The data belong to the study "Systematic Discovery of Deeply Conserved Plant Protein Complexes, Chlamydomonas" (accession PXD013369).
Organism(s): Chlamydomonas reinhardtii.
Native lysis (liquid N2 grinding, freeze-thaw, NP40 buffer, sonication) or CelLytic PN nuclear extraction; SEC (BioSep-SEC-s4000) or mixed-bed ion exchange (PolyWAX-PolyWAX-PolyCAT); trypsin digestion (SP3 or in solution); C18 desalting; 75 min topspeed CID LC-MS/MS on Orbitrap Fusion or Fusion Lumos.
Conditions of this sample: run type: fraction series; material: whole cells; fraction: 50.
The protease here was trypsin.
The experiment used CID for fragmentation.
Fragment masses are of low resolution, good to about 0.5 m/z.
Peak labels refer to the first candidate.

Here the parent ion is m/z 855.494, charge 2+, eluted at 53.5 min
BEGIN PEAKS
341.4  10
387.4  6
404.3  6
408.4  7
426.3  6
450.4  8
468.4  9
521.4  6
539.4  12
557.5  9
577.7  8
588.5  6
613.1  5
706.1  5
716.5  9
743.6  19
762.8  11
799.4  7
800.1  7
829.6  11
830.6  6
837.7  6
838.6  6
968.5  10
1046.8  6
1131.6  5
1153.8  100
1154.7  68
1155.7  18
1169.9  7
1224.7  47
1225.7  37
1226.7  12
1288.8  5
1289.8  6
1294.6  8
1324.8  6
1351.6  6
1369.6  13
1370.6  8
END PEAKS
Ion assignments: y3 = 404.3, y5 = 588.5, y6 = 716.5, y7 = 829.6, y10 = 1153.8, y10(2+) = 577.7, y11 = 1224.7, y11(2+) = 613.1, y13(2+) = 706.1, y14(2+) = 762.8, b6 = 557.5, b5-H2O = 468.4, b6-H2O = 539.4, b13-H2O = 1288.8, b13-NH3 = 1289.8, y7 iso1 = 830.6, y10 iso1 = 1154.7, y11 iso1 = 1225.7
Assignment: SVLSVAPQVIQAIQEK (confidence 99%)
Mods: none
Chemical formula: C76H132N20O24
Theoretical neutral mass: 1708.9723 Da
Share of listed intensity explained: 66%
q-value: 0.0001
Residues whose order the peaks leave open: S1-V2, S4-V5, P7-V9, A12-I13, Q14-K16